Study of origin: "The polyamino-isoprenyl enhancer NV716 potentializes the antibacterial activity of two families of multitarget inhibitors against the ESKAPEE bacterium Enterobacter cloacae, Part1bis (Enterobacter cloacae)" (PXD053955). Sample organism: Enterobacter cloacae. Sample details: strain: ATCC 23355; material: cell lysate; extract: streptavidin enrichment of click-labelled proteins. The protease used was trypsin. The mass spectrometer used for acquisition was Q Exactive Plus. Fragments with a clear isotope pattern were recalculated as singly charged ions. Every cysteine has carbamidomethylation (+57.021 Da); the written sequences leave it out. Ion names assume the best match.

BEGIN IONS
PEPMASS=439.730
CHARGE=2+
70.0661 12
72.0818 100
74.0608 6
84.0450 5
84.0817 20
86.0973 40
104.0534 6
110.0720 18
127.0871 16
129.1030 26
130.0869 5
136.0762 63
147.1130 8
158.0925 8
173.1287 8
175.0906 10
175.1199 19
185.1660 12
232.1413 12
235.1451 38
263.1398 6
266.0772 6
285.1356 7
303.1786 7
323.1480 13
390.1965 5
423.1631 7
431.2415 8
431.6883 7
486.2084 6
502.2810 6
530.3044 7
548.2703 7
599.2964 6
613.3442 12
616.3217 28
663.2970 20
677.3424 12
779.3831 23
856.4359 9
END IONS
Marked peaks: imm V = 72.0818, imm K-NH3 = 84.0817, imm H = 110.0720, y_1-H2O = 129.1030, y_1-NH3 = 130.0869, imm Y = 136.0762, y_1 = 147.1130, a_2 = 235.1451, b_2 = 263.1398, int. HF = 285.1356, int. NAH = 323.1480, y_6^2+ = 390.1965, y_3 = 431.2415, int. YNAH = 486.2084, y_4 = 502.2810, y_5-NH3 = 599.2964, y_5 = 616.3217, y_6 = 779.3831
Peptide candidates:
1. VYNAHFK (confidence 99%)
Calculated monoisotopic mass: 877.4446 Da
Intensity explained: 61%
Bond coverage: 5 of 6
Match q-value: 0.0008
Measured neutral mass: 877.445 Da
Order taken from the database: H5-F6